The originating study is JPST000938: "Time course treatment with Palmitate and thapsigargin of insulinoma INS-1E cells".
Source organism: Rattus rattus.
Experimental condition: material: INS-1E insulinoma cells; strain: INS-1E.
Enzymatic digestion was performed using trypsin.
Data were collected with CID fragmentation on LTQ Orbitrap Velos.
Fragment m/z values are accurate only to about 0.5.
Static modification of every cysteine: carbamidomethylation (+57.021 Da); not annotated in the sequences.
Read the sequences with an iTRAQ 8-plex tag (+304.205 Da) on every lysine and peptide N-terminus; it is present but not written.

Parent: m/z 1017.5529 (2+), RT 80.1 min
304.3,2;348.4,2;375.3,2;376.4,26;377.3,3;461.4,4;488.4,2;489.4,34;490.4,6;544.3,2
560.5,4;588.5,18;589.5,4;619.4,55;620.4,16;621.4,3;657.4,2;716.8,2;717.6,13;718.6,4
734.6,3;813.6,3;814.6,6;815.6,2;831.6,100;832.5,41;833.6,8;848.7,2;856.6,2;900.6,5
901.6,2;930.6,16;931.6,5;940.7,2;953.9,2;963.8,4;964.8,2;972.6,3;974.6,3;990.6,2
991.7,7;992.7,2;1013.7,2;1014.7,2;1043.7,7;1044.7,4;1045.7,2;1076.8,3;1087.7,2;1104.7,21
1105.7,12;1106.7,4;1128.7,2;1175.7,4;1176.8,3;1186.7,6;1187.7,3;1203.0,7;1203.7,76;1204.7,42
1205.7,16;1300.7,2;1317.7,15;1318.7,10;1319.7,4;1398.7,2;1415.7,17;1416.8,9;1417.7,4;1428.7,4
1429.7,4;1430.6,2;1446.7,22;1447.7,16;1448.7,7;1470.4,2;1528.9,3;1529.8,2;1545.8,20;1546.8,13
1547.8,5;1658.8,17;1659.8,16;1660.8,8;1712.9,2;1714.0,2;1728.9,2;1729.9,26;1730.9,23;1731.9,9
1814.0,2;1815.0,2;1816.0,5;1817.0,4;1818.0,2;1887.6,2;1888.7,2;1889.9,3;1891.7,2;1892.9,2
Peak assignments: {"619.4": "y4", "734.6": "y5 +D", "930.6": "y7 +VP", "1043.7": "y8 +L", "1203.7": "y9 +C", "1317.7": "y10 +N", "1446.7": "y11 +E", "1545.8": "y12 +V", "1658.8": "y13 +L", "376.4": "b1 +A", "489.4": "b2 +L", "588.5": "b3 +V", "717.6": "b4 +E", "991.7": "b6 +NC", "1104.7": "b7 +L", "1415.7": "b10 +VPD", "1528.9": "b11 +L", "1428.7": "y11-H2O", "814.6": "b5-NH3", "974.6": "b6-NH3", "1398.7": "b10-NH3", "1729.9": "b12-NH3", "348.4": "a1", "461.4": "a2", "560.5": "a3", "1076.8": "a7", "1175.7": "a8", "831.6": "b5 or y6", "377.3": "b1 M+1", "490.4": "b2 M+1", "589.5": "b3 M+1", "620.4": "y4 M+1", "718.6": "b4 M+1", "815.6": "b5-NH3 M+1", "931.6": "y7 M+1", "992.7": "b6 M+1", "1044.7": "y8 M+1", "1105.7": "b7 M+1", "1204.7": "y9 M+1", "1318.7": "y10 M+1", "1416.8": "b10 M+1", "1447.7": "y11 M+1", "1529.8": "b11 M+1", "1546.8": "y12 M+1", "1659.8": "y13 M+1", "1730.9": "b12-NH3 M+1"}
Sequences that fit:
  ALVENCLVPDLW[Dioxidation]IR (0.90)
Chemical formula: C84[13C]7H148N23[15N]O26S | Monoisotopic mass: 2033.0923 Da | Share of listed intensity explained: 77% | Bond coverage: 10 of 13 | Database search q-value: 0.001 | Neutral mass: 2033.091 Da | Residues the ladder does not order: V8-P9, W12-R14